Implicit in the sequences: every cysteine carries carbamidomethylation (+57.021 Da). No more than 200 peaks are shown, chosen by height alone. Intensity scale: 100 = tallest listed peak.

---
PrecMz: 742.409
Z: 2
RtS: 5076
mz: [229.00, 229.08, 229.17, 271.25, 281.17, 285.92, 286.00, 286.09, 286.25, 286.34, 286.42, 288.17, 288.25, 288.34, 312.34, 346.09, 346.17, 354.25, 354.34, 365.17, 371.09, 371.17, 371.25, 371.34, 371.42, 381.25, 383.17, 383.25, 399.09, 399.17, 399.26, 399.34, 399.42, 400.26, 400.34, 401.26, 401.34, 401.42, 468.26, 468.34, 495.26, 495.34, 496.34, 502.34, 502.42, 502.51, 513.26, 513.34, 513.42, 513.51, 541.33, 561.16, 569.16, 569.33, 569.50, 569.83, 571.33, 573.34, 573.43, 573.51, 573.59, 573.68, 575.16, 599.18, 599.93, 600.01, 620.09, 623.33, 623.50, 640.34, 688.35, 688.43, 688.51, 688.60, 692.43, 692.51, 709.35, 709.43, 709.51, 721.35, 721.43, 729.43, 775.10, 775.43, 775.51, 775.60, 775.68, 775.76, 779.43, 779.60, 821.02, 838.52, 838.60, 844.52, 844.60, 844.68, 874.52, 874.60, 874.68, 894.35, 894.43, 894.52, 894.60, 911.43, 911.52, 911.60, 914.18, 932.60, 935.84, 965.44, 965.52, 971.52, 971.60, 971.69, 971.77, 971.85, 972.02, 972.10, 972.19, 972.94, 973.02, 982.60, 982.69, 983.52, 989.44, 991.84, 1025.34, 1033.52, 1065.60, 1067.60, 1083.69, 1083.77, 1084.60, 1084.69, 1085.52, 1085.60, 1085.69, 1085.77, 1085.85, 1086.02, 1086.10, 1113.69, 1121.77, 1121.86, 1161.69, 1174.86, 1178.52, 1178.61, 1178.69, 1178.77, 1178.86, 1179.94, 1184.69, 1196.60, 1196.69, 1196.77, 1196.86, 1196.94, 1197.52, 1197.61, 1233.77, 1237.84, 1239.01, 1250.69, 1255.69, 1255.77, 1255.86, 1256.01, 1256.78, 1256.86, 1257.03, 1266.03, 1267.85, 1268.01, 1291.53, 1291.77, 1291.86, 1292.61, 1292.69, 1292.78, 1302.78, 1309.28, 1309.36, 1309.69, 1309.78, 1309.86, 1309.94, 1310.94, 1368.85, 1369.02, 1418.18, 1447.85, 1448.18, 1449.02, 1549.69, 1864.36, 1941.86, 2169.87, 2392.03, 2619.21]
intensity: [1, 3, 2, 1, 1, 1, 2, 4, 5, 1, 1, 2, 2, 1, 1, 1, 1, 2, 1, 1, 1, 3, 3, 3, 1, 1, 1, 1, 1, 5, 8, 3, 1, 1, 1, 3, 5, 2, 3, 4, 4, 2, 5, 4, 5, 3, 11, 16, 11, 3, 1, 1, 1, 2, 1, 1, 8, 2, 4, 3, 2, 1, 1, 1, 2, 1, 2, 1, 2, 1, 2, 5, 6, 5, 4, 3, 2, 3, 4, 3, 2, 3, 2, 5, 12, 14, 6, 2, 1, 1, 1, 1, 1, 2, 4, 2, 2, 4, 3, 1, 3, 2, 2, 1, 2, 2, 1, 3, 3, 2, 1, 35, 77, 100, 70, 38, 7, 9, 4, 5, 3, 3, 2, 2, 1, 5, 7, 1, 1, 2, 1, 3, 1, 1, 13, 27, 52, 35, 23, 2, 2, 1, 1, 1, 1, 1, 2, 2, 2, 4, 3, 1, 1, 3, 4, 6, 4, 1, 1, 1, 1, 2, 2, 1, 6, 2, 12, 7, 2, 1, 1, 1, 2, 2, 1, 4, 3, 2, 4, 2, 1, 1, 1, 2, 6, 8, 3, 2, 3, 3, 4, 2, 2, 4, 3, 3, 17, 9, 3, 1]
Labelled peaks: 229.08 -> b2, 286.25 -> b3, 288.17 -> y2, 371.25 -> a4, 399.26 -> b4, 401.34 -> y3, 495.26 -> b5-H2O, 496.34 -> b5-NH3, 502.42 -> y4, 513.34 -> b5, 573.43 -> y5, 688.51 -> y6, 692.43 -> b7-NH3, 709.51 -> b7, 775.60 -> y7, 874.60 -> y8, 894.43 -> b9-NH3, 971.69 -> y9, 982.60 -> b10, 1083.77 -> b11, 1084.60 -> b11 13C, 1085.69 -> y10, 1178.77 -> b12-H2O, 1196.77 -> b12, 1255.86 -> y12, 1291.77 -> b13-H2O, 1292.69 -> b13-NH3, 1309.86 -> b13, 1369.02 -> y13
Best candidate: DLGLNPVSDATLIR (fairly high)
Mods: none
Calculated monoisotopic mass: 1482.8042 Da
Share of listed intensity explained: 29%
Protein: Ribosome-recycling factor (frr, P61306)
Protein positions: 86-99
Observed mass: 1482.803 Da
Residues the ladder does not order: none

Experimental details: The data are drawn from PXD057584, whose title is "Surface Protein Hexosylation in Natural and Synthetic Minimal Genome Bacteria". The study's record names Mycoplasmoides genitalium G37 and Mycoplasma mycoides subsp. capri str. GM12. The sample was digested using trypsin. Measurements were performed with LTQ Orbitrap Velos Pro as the instrument. Expect fragment mass errors of up to 0.5 m/z.